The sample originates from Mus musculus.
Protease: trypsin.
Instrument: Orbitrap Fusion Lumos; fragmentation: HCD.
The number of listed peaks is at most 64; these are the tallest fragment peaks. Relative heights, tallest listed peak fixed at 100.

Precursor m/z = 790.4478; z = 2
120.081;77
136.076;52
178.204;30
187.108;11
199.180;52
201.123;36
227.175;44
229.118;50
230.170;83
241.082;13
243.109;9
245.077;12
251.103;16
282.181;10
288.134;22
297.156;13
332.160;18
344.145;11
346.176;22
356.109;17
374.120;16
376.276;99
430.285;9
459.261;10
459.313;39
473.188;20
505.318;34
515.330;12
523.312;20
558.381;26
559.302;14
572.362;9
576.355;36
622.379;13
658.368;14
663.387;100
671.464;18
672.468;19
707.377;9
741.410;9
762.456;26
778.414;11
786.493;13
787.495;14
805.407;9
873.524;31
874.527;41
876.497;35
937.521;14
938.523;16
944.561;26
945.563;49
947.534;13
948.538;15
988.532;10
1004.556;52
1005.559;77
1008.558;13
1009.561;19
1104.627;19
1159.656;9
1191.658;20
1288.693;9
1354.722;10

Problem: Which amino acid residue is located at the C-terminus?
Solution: The residue is lysine (K).

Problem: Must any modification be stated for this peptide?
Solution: Yes, this peptide carries a TMT 6/10/11-plex tag on K13.

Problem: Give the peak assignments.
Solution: 663.387 is y4; 376.276 is y1; 230.170 is whole tag; 199.180 is a2; 136.076 is Imm-Y; 227.175 is b2; 576.355 is y3; 876.497 is y6; 505.318 is y2; 762.456 is y5; 948.538 is y7 isotope; 947.534 is y7; 459.261 is b4-H2O; 243.109 is int. GAN

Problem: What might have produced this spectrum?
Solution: {"LLYSVGANVSAEK[+229.1629]": 0.99}